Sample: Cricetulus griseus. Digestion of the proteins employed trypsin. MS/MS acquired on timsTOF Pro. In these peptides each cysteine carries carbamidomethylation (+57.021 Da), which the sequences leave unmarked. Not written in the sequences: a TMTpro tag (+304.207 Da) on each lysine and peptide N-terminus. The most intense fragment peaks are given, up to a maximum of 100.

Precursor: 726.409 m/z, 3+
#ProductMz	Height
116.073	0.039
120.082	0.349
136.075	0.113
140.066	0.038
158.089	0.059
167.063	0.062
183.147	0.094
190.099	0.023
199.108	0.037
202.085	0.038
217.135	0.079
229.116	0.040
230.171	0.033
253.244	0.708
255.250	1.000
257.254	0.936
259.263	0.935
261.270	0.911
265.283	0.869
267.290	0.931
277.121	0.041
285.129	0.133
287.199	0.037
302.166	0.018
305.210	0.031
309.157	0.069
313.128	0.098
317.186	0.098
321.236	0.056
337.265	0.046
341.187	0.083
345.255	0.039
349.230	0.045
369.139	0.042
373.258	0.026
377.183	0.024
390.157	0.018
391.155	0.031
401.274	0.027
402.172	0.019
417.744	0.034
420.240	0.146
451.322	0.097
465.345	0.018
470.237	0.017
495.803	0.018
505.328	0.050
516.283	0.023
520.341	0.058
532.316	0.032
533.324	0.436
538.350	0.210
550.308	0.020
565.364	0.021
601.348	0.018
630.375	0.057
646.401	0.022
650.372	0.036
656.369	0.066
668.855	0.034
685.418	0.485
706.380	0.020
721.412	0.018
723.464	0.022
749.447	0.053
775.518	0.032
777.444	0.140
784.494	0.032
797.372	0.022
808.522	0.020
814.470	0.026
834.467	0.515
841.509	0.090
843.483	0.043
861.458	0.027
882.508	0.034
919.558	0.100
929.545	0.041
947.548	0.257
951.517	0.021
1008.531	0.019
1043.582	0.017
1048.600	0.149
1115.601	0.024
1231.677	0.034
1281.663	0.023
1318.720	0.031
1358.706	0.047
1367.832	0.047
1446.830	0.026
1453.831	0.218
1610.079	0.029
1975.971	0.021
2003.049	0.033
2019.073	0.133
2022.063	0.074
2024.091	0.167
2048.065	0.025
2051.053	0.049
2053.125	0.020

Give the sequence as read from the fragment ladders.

The precursor m/z of 726.409 at charge 3+ translates to a neutral mass of 2176.205 Da.

Beginning at water plus a proton (19.018), read the y ions from the C-terminus:
y1 451.322: +432.304 = K(+304.21)
y2 538.350: +87.028 = S
y3 685.418: +147.068 = F
y4 784.494: +99.076 = V
y5 841.509: +57.015 = G
Final y -> MH+: 1335.70 = a stretch of undetermined residues

The b series goes from the N-terminus, and its starting value is a proton (1.007):
b1 420.240: +419.233 = D with the terminal +304.21
b2 533.324: +113.084 = L/I
b3 630.375: +97.051 = P
b4 777.444: +147.069 = F
b5 834.467: +57.023 = G
b6 947.548: +113.081 = L/I
b7 1048.600: +101.052 = T

Given the precursor mass, the b ion at 1048.600 and the y ion at 841.509 break bonds that are 288.11 apart: a stretch of undetermined residues

Reading, N- to C-terminus: DLPFGLT(288.11 Da)GVFSK (unresolved stretches are given as masses). L is written for L/I.

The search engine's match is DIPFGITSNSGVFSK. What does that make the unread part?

288.11: SNS, 288.107 by calculation
Calculated mass 2176.203 Da; observed 2176.205 Da.

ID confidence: 0.99
Peak labels: 120.082 immonium F; 420.240 b1; 451.322 y1; 505.328 a2; 516.283 int(PFGIT); 520.341 y2-H2O; 533.324 b2; 538.350 y2; 630.375 b3; 685.418 y3; 749.447 a4; 777.444 b4; 784.494 y4; 834.467 b5; 841.509 y5; 919.558 a6; 929.545 b6-H2O; 947.548 b6; 1048.600 b7